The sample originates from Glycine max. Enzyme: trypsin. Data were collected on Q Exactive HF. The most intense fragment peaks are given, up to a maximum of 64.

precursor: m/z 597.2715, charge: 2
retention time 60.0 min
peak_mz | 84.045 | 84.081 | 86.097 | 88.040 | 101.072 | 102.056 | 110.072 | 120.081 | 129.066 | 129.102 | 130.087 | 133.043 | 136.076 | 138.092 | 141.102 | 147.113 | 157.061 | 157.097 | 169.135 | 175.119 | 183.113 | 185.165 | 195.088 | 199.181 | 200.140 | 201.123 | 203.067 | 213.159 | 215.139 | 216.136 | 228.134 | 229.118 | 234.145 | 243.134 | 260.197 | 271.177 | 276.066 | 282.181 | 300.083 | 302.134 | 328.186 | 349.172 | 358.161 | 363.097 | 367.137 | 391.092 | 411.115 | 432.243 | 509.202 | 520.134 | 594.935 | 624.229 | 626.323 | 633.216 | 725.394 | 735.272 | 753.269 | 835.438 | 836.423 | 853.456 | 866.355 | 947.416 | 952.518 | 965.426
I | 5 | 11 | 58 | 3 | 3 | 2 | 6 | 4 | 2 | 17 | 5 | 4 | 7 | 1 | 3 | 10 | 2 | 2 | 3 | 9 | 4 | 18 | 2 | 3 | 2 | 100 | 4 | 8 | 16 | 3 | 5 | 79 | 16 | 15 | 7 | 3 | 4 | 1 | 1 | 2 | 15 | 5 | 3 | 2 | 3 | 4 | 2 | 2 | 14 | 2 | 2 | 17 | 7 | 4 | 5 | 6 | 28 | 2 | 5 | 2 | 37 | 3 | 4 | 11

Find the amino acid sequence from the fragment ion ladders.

In neutral form, the 2+ precursor at m/z 597.2715 has a mass of 1192.528 Da.

The y series is read from the C-terminus and starts from water plus a proton (19.018):
y1 147.113: +128.095 = K
y2 234.145: +87.032 = S
y3 349.172: +115.027 = D
y4 509.202: +160.030 = C(+57.02)
y5 624.229: +115.027 = D
y6 753.269: +129.040 = E
y7 866.355: +113.086 = L/I
y8 965.426: +99.071 = V
Gap from the last y ion to MH+: 228.11 = maybe D + L/I, or E + V, or M + P; order not shown

b ladder from the N-terminus, baseline proton = 1.007:
b2 229.118: +228.111 = maybe D + L/I, or E + V, or M + P; order not shown
b3 328.186: +99.068 = V

From these steps alone: {228.111}VLEDC[Carbamidomethyl]DSK. Each L may be isoleucine.

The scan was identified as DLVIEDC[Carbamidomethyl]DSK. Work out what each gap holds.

228.111: DL, 228.111 by calculation
The peptide's calculated mass is 1192.528 Da.

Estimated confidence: 0.99
Peak annotations:
immonium E-H2O 84.045
immonium K-NH3 84.081
immonium L/I 86.097
a1 88.040
immonium E 102.056
y1-H2O 129.102
y1-NH3 130.087
immonium C(cam) 133.043
y1 147.113
LV-CO internal 185.165
a2 201.123
DS internal 203.067
LV internal 213.159
y2-H2O 216.136
b2 229.118
y2 234.145
DC[Carbamidomethyl] internal 276.066
b3 328.186
y3 349.172
IED internal 358.161
C[Carbamidomethyl]DS internal 363.097
DC[Carbamidomethyl]D internal 391.092
y4 509.202
EDC[Carbamidomethyl]D internal 520.134
y5 624.229
y6 753.269
y7 866.355
y8-H2O 947.416
y8 965.426
Probably mixed in: ELVQVGHGDLK, charge 2, m/z 597.83; its peaks: b2 243.134, y2 260.197, y4 432.243, y6 626.323, y7 725.394, y8 853.456, y9 952.518